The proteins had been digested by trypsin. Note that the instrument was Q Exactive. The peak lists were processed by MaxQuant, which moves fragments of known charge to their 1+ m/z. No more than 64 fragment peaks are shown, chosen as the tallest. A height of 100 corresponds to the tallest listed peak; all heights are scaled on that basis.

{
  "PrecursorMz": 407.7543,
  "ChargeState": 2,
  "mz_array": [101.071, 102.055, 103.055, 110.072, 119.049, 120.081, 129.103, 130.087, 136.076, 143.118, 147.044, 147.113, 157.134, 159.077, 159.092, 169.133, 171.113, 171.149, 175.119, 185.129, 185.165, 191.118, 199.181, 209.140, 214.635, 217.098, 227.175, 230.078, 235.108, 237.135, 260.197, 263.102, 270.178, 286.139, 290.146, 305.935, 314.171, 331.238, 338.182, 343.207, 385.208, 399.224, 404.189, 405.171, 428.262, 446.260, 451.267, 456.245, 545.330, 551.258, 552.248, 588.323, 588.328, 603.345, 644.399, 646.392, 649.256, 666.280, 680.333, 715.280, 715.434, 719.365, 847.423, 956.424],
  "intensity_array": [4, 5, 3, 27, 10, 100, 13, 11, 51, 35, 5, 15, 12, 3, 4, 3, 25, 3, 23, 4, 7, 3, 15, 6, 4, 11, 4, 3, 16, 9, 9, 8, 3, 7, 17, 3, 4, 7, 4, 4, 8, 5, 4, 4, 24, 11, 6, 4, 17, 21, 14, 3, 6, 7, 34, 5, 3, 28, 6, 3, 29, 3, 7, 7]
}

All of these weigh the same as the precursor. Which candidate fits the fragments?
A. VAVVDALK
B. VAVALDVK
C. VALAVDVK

Best fit: A
Ion types: b and y; matched: 9 for A, 6 for B and 4 for C.

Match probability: 0.99
Peak assignments:
- 143.118: a2
- 644.399: y6
- 715.434: y7
- 171.113: b2
- 545.330: y5
- 147.113: y1
- 129.103: y1-H2O
- 130.087: y1-NH3
- 446.260: y4
- 260.197: y2
- 385.208: int. AVVD
- 331.238: y3
- 286.139: int. VDA
- 399.224: int. VDAL
- 314.171: int. VVD
- 270.178: b3